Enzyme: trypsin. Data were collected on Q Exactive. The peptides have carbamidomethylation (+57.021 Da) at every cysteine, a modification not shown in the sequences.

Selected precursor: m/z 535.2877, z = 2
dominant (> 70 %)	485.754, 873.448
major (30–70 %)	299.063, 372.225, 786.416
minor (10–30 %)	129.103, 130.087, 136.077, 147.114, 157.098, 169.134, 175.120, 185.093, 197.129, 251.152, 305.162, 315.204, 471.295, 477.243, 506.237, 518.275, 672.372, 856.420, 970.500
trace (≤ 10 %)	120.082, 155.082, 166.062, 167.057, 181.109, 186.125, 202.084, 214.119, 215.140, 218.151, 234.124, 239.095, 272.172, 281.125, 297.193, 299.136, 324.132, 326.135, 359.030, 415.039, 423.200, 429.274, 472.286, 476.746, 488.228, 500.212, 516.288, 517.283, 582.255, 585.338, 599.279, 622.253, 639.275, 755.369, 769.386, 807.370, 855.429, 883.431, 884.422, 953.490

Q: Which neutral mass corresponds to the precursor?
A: 1068.561 Da, which is the difference m/z − 1.00728 multiplied by 2.

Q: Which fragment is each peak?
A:
* 129.103 = y1-H2O
* 130.087 = y1-NH3
* 147.114 = y1
* 155.082 = int GP
* 157.098 = int VG
* 169.134 = a2
* 185.093 = int PS
* 186.125 = int NV-CO
* 197.129 = b2
* 202.084 = int SN
* 214.119 = int NV
* 218.151 = y2
* 281.125 = int PSN-H2O
* 297.193 = y3-H2O
* 299.136 = int PSN
* 315.204 = y3
* 372.225 = y4
* 471.295 = y5
* 476.746 = y10-H2O++
* 477.243 = y10-NH3++
* 485.754 = y10++
* 500.212 = int PSNSN
* 582.255 = b6-NH3
* 585.338 = y6
* 599.279 = b6
* 672.372 = y7
* 755.369 = b8
* 769.386 = y8-NH3
* 786.416 = y8
* 855.429 = y9-H2O
* 856.420 = y9-NH3
* 873.448 = y9
* 970.500 = y10

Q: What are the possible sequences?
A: VPSNSNVGPAK (confidence 99%)